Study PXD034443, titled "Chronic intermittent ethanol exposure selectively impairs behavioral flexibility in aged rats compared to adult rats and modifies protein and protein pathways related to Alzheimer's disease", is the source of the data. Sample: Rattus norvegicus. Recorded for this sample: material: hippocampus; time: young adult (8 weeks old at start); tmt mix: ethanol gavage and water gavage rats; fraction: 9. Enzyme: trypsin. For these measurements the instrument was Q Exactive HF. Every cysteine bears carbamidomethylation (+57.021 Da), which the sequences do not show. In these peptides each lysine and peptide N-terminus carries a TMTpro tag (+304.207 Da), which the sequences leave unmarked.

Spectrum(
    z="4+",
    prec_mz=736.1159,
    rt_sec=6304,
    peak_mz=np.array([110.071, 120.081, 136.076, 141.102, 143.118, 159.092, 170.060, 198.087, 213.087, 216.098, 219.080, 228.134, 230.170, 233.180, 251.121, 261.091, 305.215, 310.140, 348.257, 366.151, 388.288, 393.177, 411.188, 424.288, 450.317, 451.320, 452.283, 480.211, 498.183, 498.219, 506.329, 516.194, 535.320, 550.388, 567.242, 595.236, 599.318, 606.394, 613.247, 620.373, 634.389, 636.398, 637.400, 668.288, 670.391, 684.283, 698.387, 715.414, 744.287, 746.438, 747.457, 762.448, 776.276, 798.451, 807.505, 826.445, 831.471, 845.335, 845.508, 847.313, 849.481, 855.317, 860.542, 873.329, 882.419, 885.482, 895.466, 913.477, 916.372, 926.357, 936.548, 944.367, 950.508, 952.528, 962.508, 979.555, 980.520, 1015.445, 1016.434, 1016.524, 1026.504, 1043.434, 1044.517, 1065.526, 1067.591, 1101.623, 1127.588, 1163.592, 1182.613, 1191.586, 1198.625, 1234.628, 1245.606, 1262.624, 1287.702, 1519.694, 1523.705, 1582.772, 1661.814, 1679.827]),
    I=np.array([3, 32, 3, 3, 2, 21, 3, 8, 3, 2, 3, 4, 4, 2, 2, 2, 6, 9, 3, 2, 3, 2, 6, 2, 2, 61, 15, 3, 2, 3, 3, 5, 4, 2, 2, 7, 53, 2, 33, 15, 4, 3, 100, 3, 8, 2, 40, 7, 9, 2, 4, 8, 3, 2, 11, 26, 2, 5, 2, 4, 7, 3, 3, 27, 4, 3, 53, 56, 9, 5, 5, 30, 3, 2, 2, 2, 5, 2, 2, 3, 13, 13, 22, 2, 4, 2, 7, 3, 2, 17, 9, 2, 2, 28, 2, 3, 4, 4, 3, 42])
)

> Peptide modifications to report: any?
Yes. On the peptide: oxidation on M2.

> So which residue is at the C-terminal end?
Lysine [K].

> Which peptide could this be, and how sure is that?
FM(+15.99)VQSMFAPPDTSDMEAVWK
Estimated confidence: 99%
Lower-ranked matches: none

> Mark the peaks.
120.081: imm F
159.092: imm W
198.087: int QS-H2O
213.087: int PD
216.098: int QS
219.080: int SM
228.134: int VQ
261.091: int ME
305.215: cleaved tag
310.140: int PPD
366.151: int SMF
411.188: int PPDT
424.288: a1
451.320: y1
452.283: b1
498.219: int PPDTS
516.194: int PDTSD
535.320: b2-CH4SO
599.318: b2
613.247: int PPDTSD
620.373: y2-NH3
634.389: b3-CH4SO
637.400: y2
670.391: a3
698.387: b3
762.448: b4-CH4SO
798.451: a4
807.505: y4
826.445: b4
849.481: b5-CH4SO
885.482: a5
895.466: b5-H2O
913.477: b5
936.548: y5
980.520: b6-CH4SO
1016.524: a6
1026.504: b6-H2O
1044.517: b6
1067.591: y6
1127.588: b7-CH4SO
1163.592: a7
1182.613: y7
1191.586: b7
1198.625: b8-CH4SO
1234.628: a8
1262.624: b8
1582.772: y11
1661.814: y12-H2O
1679.827: y12

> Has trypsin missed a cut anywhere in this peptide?
No site was missed.

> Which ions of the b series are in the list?
b1, b2, b3, b4, b5, b6, b7 and b8.

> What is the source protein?
Vesicle-associated membrane protein-associated protein B (Vapb, Q9Z269), residues 88 to 107.